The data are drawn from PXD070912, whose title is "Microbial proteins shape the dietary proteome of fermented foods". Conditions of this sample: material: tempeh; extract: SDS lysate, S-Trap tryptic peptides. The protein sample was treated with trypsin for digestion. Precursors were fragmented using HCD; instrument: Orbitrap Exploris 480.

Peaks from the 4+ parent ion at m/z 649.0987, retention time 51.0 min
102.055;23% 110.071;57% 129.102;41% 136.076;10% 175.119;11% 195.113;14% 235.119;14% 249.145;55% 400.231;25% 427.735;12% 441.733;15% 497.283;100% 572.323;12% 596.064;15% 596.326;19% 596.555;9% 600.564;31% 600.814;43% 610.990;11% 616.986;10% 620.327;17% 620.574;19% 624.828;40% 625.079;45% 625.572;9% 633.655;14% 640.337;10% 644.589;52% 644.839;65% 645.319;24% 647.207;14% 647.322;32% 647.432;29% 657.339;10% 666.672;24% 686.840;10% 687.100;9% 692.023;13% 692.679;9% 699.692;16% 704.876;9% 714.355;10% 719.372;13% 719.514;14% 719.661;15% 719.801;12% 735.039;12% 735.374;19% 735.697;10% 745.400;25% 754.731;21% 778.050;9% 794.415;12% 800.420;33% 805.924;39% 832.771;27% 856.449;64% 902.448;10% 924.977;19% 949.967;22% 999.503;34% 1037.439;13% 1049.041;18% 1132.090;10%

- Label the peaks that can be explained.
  {"y1 +R": 175.119, "y4 +PGA": 400.231, "y5 +P": 497.283, "y5++": 249.145, "y13++": 704.876, "y15++ +TT": 805.924, "y16++ +T": 856.449, "y17++ +H": 924.977, "y17+++": 616.986, "y21+++": 754.731, "y22+++ +H": 800.420, "y22++++": 600.564, "y23+++ +P": 832.771, "y23++++": 624.828, "b2 +PP": 195.113, "b7": 745.400, "b8++ +H": 441.733, "b17++": 949.967, "b18++ +V": 999.503, "b18+++": 666.672, "b19++ +V": 1049.041, "b19+++": 699.692, "parent-H2O++++": 644.589, "parent-NH3++++": 644.839, "int PH": 235.119, "immonium E": 102.055, "immonium H": 110.071, "immonium Y": 136.076, "y22++++ isotope": 600.814, "y23++++ isotope": 625.079}

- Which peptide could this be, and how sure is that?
  PPHSVQVHTTTHRYEAGVVPPGAR
Estimated confidence: highly likely